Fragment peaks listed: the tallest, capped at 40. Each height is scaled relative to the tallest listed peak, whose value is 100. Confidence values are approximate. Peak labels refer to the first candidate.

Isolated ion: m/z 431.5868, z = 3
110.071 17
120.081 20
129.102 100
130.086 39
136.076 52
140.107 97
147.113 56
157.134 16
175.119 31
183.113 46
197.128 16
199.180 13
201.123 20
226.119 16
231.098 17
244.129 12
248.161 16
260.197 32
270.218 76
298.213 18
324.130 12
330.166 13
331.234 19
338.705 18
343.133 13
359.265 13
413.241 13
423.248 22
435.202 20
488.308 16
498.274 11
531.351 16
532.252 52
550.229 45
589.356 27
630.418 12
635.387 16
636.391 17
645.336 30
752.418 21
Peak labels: 129.102 = y1-H2O; 130.086 = y1-NH3; 136.076 = imm. Y; 147.113 = y1; 157.134 = a1; 260.197 = y2; 270.218 = a2; 298.213 = b2; 330.166 = internal-TEV; 359.265 = y3; 413.241 = b3; 488.308 = y4; 498.274 = y8(2+); 589.356 = y5; 752.418 = y6
Proposed peptides:
#1 K(prop)IDKYTEVLK: moderate
#2 (prop)-KIDKYTEVLK: very weak

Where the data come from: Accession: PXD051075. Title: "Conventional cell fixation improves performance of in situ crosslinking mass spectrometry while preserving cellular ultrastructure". Species in the dataset: Escherichia coli and Homo sapiens. Sample conditions: strain: A549; material: cells; treatment: 4% formaldehyde fixation; dose: 1 mM labeling reagent; time: 30 min labeling; medium: Ham's F-12K with 10% FBS. The proteins had been digested by trypsin. Instrument: Orbitrap Eclipse, HCD.